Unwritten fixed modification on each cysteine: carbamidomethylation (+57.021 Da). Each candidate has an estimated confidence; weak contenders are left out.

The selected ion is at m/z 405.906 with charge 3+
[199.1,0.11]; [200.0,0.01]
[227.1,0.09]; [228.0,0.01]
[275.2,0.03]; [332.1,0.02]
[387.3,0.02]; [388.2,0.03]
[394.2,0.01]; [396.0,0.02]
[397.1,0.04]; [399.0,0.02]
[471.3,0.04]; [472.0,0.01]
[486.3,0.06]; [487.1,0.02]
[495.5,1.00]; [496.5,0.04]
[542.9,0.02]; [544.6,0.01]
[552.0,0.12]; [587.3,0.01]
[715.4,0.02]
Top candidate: LLGVRTEGDKK
Probability correct: 0.90
Mods: none
Formula: C52H94N16O17
Monoisotopic mass: 1214.6983 Da
Explained intensity: 83%
Observed mass: 1214.696 Da
Peak assignments:
275.2	y2+
495.5	y9++
552.0	y10++
227.1	b2+
471.3	b9++
486.3	y9-H2O++
199.1	a2+

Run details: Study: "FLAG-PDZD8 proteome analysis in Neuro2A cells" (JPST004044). Taxon: Mus musculus. Digest: trypsin. The spectra were recorded on LTQ Orbitrap. Fragments were measured at unit resolution, so match them within 0.5 m/z.